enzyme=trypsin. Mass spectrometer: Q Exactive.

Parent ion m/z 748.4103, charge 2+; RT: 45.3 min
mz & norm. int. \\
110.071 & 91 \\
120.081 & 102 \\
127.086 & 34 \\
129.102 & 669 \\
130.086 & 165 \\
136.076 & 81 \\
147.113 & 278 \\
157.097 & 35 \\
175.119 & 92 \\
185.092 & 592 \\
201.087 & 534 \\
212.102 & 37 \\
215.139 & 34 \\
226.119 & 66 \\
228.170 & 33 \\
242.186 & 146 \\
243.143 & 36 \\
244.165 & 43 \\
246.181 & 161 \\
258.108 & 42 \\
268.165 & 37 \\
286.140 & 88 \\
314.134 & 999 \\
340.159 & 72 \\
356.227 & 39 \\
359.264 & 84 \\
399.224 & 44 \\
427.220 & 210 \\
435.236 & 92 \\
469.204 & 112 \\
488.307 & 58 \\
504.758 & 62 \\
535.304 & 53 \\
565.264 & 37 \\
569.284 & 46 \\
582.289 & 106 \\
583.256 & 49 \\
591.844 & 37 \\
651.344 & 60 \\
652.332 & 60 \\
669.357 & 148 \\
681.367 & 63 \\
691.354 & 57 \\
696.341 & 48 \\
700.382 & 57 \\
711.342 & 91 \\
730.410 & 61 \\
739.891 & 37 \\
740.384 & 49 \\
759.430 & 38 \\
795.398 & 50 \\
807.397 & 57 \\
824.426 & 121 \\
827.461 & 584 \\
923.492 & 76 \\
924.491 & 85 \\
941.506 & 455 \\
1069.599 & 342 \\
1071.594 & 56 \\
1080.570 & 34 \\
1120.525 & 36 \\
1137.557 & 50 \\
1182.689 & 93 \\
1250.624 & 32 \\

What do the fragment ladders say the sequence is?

Precursor m/z 748.4103, charge 2+, neutral mass 1494.806 Da.

In the y series, reading runs from the C-terminus and begins at water plus a proton (19.018):
y1 147.113: +128.095 = K
y2 246.181: +99.068 = V
y3 359.264: +113.083 = L/I
y4 488.307: +129.043 = E
y6 730.410: +242.103 = tentatively N + Q, order unknown
y7 827.461: +97.051 = P
y8 941.506: +114.045 = N
y9 1069.599: +128.093 = K
y10 1182.689: +113.090 = L/I
MH+ - last y ion: 313.12 = a gap, not read here

b-ion series, N-terminus onward, starting at 1.007 (a proton):
b2 185.092: +184.085 = tentatively P + S, order unknown
b3 314.134: +129.042 = E
b4 427.220: +113.086 = L/I
b6 669.357: +242.137 = tentatively E + L/I, or K + N, order unknown
b ion 1137.557: +468.200 = a gap, not read here
From the last b ion to the whole peptide (MH+ - H2O): 340.25 = a gap, not read here

So far the sequence reads [184.085 Da]ELKNP[242.103 Da]ELVK, with masses in place of the unread parts. I and L are not distinguished.

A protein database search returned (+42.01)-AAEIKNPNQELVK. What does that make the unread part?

184.085 = (+42.01)-AA (calculated 184.085)
242.103 = NQ (calculated 242.102)
The peptide's calculated mass is 1494.804 Da.

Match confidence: 0.99
Marked peaks:
147.11  y1
246.18  y2
359.26  y3
488.31  y4
730.41  y6
827.46  y7
941.51  y8
1069.60  y9
535.30  y9++
1182.69  y10
591.84  y10++
185.09  b2
314.13  b3
427.22  b4
669.36  b6
504.76  b9++
1137.56  b10
569.28  b10++
129.10  y1-H2O
130.09  y1-NH3
228.17  y2-H2O
923.49  y8-H2O
651.34  b6-H2O
652.33  b6-NH3
1120.53  b10-NH3
157.10  a2
286.14  a3
399.22  a4
739.89  precursor-NH3++
201.09  int. AE
212.10  int. NP
242.19  int. IK
243.14  int. KN
258.11  int. QE
340.16  int. PNQ
356.23  int. IKN
469.20  int. PNQE
582.29  int. PNQEL
924.49  y8-H2O iso1